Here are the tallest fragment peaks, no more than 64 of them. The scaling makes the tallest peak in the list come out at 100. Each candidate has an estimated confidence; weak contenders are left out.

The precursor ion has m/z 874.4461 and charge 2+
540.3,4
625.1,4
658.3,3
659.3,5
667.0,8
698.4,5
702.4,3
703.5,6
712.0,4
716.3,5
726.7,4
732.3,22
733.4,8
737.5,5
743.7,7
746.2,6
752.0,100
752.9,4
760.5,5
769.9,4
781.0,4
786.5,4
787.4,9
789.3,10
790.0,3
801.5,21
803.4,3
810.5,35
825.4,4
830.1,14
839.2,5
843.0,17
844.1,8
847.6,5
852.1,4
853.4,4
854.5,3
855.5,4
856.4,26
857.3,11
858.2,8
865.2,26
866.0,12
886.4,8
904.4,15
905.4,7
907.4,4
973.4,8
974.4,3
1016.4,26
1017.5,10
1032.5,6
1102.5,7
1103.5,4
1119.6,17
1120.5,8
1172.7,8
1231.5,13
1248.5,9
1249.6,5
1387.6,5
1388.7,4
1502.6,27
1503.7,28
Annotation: 732.3 y6; 904.4 y8 +GD; 1032.5 y9 +K; 1119.6 y10 +S; 1248.5 y11 +E; 789.3 y14²⁺ +SLE; 716.3 b7; 1016.4 b10 +KGD; 1387.6 b13 +RSQ; 1502.6 b14 +D; 752.0 b14²⁺; 801.5 b15²⁺ +V; 886.4 y8-H2O; 1102.5 y10-NH3; 1231.5 y11-NH3; 698.4 b7-H2O; 865.2 precursor-H2O²⁺; 733.4 y6 isotope; 905.4 y8 isotope; 1017.5 b10 isotope; 1103.5 y10-NH3 isotope; 1120.5 y10 isotope; 1249.6 y11 isotope; 1388.7 b13 isotope; 1503.7 b14 isotope
Candidates, best first:
1) VASLEESKGDRSQDVK | 99%
Mass error: +1.6 ppm; Source protein: Cytoskeleton-associated protein 4 (Ckap4, Q8BMK4); Residues: 252-267; Protein's organism: Mus musculus; Observed mass: 1746.878 Da

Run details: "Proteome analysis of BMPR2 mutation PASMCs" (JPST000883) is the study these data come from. The sample is from Mus musculus. Sample details: material: pulmonary artery smooth muscle cells; treatment: hypoxia. For digestion, trypsin was used. The mass spectrometer used for acquisition was Orbitrap Fusion ETD. Fragment m/z values are accurate only to about 0.5.